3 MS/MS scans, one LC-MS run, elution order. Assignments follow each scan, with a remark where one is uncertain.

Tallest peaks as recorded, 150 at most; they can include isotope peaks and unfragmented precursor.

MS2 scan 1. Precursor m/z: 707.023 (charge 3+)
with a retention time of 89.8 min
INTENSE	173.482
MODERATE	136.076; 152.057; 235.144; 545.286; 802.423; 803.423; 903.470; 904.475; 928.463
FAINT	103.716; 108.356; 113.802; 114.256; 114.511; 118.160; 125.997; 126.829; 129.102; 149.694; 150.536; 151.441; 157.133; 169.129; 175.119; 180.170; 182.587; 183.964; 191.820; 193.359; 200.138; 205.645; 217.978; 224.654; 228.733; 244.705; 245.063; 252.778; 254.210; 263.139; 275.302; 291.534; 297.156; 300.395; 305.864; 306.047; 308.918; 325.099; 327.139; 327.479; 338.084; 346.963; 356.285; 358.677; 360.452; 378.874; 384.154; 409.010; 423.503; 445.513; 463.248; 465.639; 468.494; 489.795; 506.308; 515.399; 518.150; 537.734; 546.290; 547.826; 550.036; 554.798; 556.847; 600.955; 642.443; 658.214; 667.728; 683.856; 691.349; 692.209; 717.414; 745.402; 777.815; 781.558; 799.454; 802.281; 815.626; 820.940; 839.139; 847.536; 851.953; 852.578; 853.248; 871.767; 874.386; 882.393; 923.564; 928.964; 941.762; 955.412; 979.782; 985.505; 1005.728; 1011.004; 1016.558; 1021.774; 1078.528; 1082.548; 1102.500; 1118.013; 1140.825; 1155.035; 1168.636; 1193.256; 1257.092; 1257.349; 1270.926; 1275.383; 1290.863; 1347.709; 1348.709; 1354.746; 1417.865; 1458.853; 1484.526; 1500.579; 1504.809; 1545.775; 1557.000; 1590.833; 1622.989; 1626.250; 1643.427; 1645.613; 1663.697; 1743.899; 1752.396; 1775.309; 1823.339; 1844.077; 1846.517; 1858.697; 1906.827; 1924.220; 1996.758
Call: VYGYC(cam)KPYAITGSLPC(cam)IR selected as M+1
Conf.: highly likely, 90%
Mods: carbamidomethylation on C5 and carbamidomethylation on C16
Share of listed intensity explained: 23%
Cleavages seen: 8 of 17
Protein: Peptidase M20 dimerisation domain-containing protein (CHLRE_02g105500v5, A8I459)
Protein positions: 371-388
Ions assigned: 545.286 [y4] | 235.144 [a2] | 903.470 [y8] | 136.076 [imm. Y] | 802.423 [y7] | 904.475 [y8 isotope] | 928.463 [y16^2] | 803.423 [y7 isotope] | 1347.709 [y12] | 745.402 [y6] | 1102.500 [b9] | 263.139 [b2] | 1348.709 [y12 isotope] | 546.290 [internal PYAIT] | 175.119 [y1] | 1016.558 [y9] | 928.964 [y16^2 isotope] | 384.154 [internal YGY]

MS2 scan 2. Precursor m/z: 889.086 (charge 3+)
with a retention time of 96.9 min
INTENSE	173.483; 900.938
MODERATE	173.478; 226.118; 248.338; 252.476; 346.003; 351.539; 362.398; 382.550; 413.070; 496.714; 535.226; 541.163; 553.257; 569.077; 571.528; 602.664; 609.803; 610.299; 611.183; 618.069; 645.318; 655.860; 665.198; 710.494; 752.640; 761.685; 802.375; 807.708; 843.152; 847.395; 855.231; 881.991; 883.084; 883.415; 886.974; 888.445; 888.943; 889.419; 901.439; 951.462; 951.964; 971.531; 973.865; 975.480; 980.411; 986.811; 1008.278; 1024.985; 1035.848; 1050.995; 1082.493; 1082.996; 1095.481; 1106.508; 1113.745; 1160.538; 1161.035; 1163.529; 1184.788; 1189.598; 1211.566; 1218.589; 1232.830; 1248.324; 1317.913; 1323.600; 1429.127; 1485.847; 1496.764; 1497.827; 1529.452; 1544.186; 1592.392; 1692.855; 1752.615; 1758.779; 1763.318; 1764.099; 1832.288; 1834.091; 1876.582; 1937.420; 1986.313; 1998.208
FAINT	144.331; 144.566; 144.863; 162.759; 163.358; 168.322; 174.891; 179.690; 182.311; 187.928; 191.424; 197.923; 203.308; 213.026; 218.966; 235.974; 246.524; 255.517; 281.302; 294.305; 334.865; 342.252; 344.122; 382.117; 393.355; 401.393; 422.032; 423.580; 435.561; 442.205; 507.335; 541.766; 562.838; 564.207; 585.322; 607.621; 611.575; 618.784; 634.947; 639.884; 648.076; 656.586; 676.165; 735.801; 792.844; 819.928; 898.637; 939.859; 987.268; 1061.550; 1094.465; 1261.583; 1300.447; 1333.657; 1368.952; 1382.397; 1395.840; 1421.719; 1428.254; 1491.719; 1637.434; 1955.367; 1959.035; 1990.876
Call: GSVTGVDM(ox)TPAQLEVAISHADAYC(cam)R selected as M+1
Conf.: highly likely, 90%
Mods: oxidation on M8 and carbamidomethylation on C24
Share of listed intensity explained: 14%
Cleavages seen: 7 of 24
Ions assigned: 900.938 [y16^2] | 1082.996 [y19^2 isotope] | 1082.493 [y19^2] | 807.708 [y22^3] | 883.084 [p-17^3] | 1160.538 [b12] | 901.439 [y16^2 isotope] | 951.462 [y17^2] | 226.118 [b3-18] | 1163.529 [y10] | 883.415 [p-17^3 isotope] | 1024.985 [y18^2] | 951.964 [y17^2 isotope]

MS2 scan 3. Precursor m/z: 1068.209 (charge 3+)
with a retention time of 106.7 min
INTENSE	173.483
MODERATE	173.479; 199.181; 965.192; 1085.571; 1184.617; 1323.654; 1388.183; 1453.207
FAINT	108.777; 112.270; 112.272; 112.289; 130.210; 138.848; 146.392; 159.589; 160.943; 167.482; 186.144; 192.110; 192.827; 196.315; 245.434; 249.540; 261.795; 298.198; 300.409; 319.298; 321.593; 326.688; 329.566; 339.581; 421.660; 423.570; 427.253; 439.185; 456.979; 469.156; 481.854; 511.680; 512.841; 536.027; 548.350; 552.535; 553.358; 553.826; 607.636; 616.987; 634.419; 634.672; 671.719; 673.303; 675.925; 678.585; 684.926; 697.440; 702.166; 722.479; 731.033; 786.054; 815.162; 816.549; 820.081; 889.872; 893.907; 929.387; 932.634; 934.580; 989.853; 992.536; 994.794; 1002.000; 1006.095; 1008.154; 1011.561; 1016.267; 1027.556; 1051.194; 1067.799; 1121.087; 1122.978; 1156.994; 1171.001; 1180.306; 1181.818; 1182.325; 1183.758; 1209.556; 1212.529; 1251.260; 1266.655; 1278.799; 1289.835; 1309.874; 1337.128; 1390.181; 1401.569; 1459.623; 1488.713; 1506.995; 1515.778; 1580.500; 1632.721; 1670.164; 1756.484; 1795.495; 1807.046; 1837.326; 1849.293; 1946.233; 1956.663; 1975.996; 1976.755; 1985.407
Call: LLAEEDYGAADAGATAGRPLLAAAGPDAEGLFK selected as M+1
Conf.: about even, 60%
Ions assigned: 1388.183 [y29^2] | 1184.617 [y26^2] | 199.181 [a2] | 1323.654 [y28^2] | 1027.556 [y22^2] | 427.253 [b4]

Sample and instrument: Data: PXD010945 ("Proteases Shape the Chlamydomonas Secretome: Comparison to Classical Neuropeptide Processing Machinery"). This sample is of Chlamydomonas reinhardtii origin. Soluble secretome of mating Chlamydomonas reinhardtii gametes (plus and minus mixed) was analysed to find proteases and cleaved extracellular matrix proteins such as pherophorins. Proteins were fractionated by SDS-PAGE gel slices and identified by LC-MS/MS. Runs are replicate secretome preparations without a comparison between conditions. Sample conditions: material: soluble secretome of mating gametes; extract: SDS-PAGE gel slice, tryptic digest. Enzymatic digestion was performed using trypsin. Instrument used: Orbitrap Fusion. Fragmentation used: HCD.